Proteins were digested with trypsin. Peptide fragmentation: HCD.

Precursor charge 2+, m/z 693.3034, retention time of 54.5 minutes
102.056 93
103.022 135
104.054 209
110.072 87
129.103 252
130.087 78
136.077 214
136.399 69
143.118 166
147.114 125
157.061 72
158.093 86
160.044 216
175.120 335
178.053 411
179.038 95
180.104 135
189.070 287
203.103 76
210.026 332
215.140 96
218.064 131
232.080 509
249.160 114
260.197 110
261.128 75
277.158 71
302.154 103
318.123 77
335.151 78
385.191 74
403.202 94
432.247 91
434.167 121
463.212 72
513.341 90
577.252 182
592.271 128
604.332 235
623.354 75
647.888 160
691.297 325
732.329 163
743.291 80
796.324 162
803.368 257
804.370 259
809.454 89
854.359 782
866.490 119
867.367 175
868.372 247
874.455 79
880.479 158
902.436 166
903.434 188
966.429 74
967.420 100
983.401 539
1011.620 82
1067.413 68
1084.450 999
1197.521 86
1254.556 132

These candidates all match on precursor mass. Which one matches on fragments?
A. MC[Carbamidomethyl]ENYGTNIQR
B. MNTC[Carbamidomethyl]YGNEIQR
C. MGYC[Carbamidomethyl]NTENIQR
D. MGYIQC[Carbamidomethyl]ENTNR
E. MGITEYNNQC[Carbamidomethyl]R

The answer is MGITEYNNQC[Carbamidomethyl]R, option E. Matched ions (b and y): 2 for A, 2 for B, 4 for C, 4 for D and 12 for E.

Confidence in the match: 99%
Explained peaks: 102.056 imm. E, 104.054 imm. M, 136.077 imm. Y, 158.093 y1-NH3, 175.120 y1, 189.070 b2, 215.140 int. IT, 302.154 b3, 318.123 y2-NH3, 335.151 y2, 385.191 b4-H2O, 403.202 b4, 463.212 y3, 577.252 y4, 691.297 y5, 854.359 y6, 983.401 y7, 1084.450 y8, 1254.556 y10